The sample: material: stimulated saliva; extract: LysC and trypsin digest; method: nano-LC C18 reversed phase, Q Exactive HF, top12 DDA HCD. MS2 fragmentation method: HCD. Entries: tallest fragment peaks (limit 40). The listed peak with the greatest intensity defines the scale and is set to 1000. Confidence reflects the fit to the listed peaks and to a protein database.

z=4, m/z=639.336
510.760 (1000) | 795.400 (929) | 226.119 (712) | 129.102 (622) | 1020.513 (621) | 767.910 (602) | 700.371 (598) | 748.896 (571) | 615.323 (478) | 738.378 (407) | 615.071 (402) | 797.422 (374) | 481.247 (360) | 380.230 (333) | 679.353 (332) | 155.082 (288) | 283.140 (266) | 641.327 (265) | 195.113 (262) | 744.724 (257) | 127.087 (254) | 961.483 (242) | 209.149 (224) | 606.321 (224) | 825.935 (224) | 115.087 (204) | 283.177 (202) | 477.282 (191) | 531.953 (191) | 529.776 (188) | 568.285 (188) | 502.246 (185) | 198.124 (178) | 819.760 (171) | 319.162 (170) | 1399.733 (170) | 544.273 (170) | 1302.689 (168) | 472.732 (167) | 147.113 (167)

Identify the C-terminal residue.
K (lysine).

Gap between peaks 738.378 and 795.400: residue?
The gap comes to 57.022. The residue that fits is glycine (G), residue mass 57.021.

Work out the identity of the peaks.
147.113 [y1 +K], 319.162 [y3 +GD], 544.273 [y5 +PQ], 641.327 [y6 +P], 738.378 [y7 +P], 795.400 [y8 +G], 1020.513 [y10 +PQ], 510.760 [y10^2], 1302.689 [y13 +PGK], 1399.733 [y14 +P], 700.371 [y14^2], 748.896 [y15^2 +P], 797.422 [y16^2 +P], 531.953 [y16^3], 825.935 [y17^2 +G], 744.724 [y23^3], 819.760 [y25^3 +PQ], 615.071 [y25^4], 195.113 [b2 +PP], 679.353 [b7], 961.483 [b10 +PQG], 481.247 [b10^2], 529.776 [b11^2 +P], 767.910 [b16^2], 606.321 [b19^3 +PQG], 129.102 [y1-H2O], 502.246 [y10-NH3^2], 472.732 [b10-NH3^2], 127.087 [internal GP-CO], 155.082 [internal GP], 198.124 [internal PQ-CO], 226.119 [internal PQ], 283.140 [internal PQG], 283.177 [internal PGK], 380.230 [internal PPGK], 477.282 [internal PPPGK], 615.323 [y25^4 isotope]

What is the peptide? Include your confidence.
PPQGGNKPQGPPPPGKPQGPPPQGDK
Confidence in the match: high, 99%